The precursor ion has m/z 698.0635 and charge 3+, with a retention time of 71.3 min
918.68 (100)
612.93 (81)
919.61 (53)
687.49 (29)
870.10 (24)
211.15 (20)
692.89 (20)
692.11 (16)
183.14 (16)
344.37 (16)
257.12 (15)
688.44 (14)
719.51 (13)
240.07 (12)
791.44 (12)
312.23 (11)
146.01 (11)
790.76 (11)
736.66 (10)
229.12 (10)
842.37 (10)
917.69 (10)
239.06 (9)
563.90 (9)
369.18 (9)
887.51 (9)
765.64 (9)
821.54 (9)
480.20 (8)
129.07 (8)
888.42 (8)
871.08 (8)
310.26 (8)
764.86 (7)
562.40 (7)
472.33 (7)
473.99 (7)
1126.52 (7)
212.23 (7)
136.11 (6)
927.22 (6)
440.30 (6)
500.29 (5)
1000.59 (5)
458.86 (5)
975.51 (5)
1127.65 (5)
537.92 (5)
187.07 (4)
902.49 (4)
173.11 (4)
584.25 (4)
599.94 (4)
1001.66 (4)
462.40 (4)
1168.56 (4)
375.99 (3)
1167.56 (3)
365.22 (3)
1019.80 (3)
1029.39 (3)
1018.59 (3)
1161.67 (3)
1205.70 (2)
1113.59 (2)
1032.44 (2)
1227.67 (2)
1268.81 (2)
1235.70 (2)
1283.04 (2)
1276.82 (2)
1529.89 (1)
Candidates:
1) QQPPLGPSSSLLSLPSLKSR	highly likely
Modified residues: none; Precursor error: -0.1 ppm; Explained intensity: 49%; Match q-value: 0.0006; Source protein: TBC1 domain family member 10B (Tbc1d10b, Q8BHL3); Residues: 635-654; Taxon: Mus musculus
Fragment assignments: 687.49 y_6+ | 344.37 y_6++ | 887.51 y_8+ | 1000.59 y_9+ | 1113.59 y_10+ | 736.66 y_14++ | 764.86 y_15++ | 821.54 y_16++ | 870.10 y_17++ | 918.68 y_18++ | 612.93 y_18+++ | 257.12 b_2+ | 1205.70 b_12+ | 239.06 b_2-H2O+ | 240.07 b_2-NH3+ | 537.92 b_11-H2O++ | 229.12 a_2+ | 692.11 parent-H2O+++ | 688.44 y_6+ isotope | 1001.66 y_9+ isotope

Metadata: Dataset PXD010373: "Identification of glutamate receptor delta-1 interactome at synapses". Organism of origin: Mus musculus. The study maps proteins that bind the glutamate receptor delta-1 (GluD1) at developing synapses, to explain how it organises inhibitory synapses. GluD1 was immunoprecipitated from synaptic membrane fractions of postnatal day 15 mouse brains in three independent replicates, each compared with a control pull-down using total rabbit IgG. Experimental condition: strain: Swiss; material: brain synaptic membrane fraction; time: postnatal day 15; extract: immunoprecipitation, on-bead tryptic digest. Proteolysis was carried out with trypsin. Fragment spectra were generated by HCD and measured on Orbitrap Fusion Lumos. Expect fragment mass errors of up to 0.5 m/z.